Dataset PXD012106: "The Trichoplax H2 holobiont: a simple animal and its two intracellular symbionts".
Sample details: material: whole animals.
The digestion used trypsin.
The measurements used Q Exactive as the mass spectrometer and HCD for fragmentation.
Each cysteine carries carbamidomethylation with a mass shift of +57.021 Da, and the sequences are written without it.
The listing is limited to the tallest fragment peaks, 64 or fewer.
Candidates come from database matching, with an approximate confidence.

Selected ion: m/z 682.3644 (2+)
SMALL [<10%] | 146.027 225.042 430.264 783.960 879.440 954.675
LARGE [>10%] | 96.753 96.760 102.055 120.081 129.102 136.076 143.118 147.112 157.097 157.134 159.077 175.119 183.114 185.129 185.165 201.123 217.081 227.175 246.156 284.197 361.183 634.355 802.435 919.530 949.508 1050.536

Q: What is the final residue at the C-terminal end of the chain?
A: Residue: arginine (R).

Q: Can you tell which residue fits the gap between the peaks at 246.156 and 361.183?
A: A difference of 115.027 is observed; it matches aspartate (D), residue mass 115.027.

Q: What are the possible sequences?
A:
- ALETFSQLIDAR 99%

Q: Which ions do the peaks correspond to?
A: {"175.119": "y1", "246.156": "y2", "361.183": "y3", "802.435": "y7", "949.508": "y8", "185.129": "b2", "157.134": "a2", "227.175": "internal LI", "102.055": "Imm-E", "120.081": "Imm-F"}

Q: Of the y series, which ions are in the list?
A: y1, y2, y3, y7 and y8.

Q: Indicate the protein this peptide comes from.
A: Beta-hexosaminidase (TRIADDRAFT_36582, B3S8Y0, Trichoplax adhaerens), residues 115 to 126.

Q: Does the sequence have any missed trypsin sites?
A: It has none.

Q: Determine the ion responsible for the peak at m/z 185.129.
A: The ion at m/z 185.129 is b2, corresponding to the first 2 residues (AL), charge 1+.